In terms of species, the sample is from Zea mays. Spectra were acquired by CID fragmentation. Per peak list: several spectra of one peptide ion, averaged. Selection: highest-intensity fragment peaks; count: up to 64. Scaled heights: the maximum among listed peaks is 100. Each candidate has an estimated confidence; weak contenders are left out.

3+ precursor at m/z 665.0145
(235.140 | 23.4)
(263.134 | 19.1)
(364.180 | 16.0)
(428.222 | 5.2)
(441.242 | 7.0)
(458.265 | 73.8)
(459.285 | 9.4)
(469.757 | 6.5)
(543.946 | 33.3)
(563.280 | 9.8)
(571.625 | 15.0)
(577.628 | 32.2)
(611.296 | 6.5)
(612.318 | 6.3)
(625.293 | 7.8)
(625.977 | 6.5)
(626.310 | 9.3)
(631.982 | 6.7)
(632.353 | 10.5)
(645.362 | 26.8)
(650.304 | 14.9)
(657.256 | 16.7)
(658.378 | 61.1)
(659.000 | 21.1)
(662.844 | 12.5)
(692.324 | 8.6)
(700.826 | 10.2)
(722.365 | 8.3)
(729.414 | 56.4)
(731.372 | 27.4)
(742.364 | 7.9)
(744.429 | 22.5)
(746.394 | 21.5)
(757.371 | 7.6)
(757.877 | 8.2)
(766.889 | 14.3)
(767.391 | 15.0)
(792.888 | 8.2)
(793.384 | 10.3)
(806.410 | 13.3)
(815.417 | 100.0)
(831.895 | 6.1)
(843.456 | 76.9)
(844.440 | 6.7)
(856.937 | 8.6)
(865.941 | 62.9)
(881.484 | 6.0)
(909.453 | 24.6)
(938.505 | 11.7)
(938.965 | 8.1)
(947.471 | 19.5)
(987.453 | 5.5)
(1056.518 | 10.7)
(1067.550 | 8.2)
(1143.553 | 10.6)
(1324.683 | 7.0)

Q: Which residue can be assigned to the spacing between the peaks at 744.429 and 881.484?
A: The peaks are 137.055 apart, matching histidine (H) with residue mass 137.059.

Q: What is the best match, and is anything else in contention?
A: VYTPAHTGVEGHVWQLAK
How sure: near certain

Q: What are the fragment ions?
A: y4 459.285 | y5 645.362 | y6 744.429 | y7 881.484 | y7²⁺ 441.242 | y8 938.505 | y8²⁺ 469.757 | y9 1067.550 | y11²⁺ 612.318 | y12 1324.683 | y12²⁺ 662.844 | y13²⁺ 731.372 | y14²⁺ 766.889 | y15²⁺ 815.417 | y15³⁺ 543.946 | y16²⁺ 865.941 | y16³⁺ 577.628 | y17²⁺ 947.471 | y17³⁺ 631.982 | b2 263.134 | b3 364.180 | b12²⁺ 625.293 | b15²⁺ 831.895 | y13-H2O²⁺ 722.365 | y14-H2O²⁺ 757.877 | y15-H2O²⁺ 806.410 | y16-H2O²⁺ 856.937 | y17-NH3²⁺ 938.965 | a2 235.140 | precursor-H2O³⁺ 659.000 | WQL internal 428.222 | PAHTGV internal 563.280 | y14²⁺+i 767.391